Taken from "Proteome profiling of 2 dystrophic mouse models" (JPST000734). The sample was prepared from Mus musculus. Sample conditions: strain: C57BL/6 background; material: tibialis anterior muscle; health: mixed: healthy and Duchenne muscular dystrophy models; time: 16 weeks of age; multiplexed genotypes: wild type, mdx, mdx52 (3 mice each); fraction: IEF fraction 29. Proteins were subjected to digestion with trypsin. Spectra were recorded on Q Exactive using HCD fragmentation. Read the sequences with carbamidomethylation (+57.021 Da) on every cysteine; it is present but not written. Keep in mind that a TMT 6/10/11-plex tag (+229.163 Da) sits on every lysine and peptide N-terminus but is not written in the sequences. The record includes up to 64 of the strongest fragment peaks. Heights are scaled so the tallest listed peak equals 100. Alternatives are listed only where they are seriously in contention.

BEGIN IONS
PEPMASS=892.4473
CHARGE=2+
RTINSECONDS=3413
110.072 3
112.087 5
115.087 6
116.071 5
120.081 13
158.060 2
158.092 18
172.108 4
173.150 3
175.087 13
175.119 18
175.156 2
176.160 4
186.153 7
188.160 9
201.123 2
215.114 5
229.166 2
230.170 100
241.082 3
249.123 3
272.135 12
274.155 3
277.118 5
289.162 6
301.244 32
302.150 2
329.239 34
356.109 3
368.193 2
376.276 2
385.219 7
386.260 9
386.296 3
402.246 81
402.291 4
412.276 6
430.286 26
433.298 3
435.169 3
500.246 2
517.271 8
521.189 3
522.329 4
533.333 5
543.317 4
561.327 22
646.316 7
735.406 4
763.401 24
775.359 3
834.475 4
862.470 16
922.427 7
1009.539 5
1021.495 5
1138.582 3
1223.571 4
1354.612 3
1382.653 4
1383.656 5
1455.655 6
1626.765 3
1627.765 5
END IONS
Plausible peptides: {"VTMW[Oxidation]VFEEDIGGR": 0.99}
Modifications: oxidation on W4 | Theoretical neutral mass: 1782.8814 Da | Intensity explained: 84% | Bond coverage: 11 of 12 | Protein match: Glycerol-3-phosphate dehydrogenase [NAD(+)], cytoplasmic (Gpd1, P13707) | Species: Mus musculus | Observed mass: 1782.880 Da | Order taken from the database: none
What each peak is: 230.170 = intact tag | 402.246 = y4 | 329.239 = b1 | 301.244 = a1 | 430.286 = b2 | 763.401 = b4 | 561.327 = b3 | 158.092 = y1-NH3 | 175.119 = y1 | 862.470 = b5 | 120.081 = immonium F | 272.135 = y3-NH3 | 517.271 = y5 | 646.316 = y6 | 922.427 = y8 | 385.219 = y4-NH3 | 1455.655 = y12 | 289.162 = y3 | 412.276 = b2-H2O | 112.087 = immonium R-NH3 | 533.333 = a3 | 277.118 = internal-FE | 215.114 = y2-NH3 | 1009.539 = b6 | 1383.656 = b9 isotope | 1021.495 = y9 | 1382.653 = b9 | 543.317 = b3-H2O | 735.406 = a4 | 1223.571 = y10 | 402.291 = a2 | 834.475 = a5 | 521.189 = internal-FEED | 274.155 = internal-W[Oxidation]V-CO | 1354.612 = y11 | 775.359 = y7 | 435.169 = internal-TMW[Oxidation] | 249.123 = internal-FE-CO | 1138.582 = b7 | 302.150 = internal-W[Oxidation]V | 500.246 = y5-NH3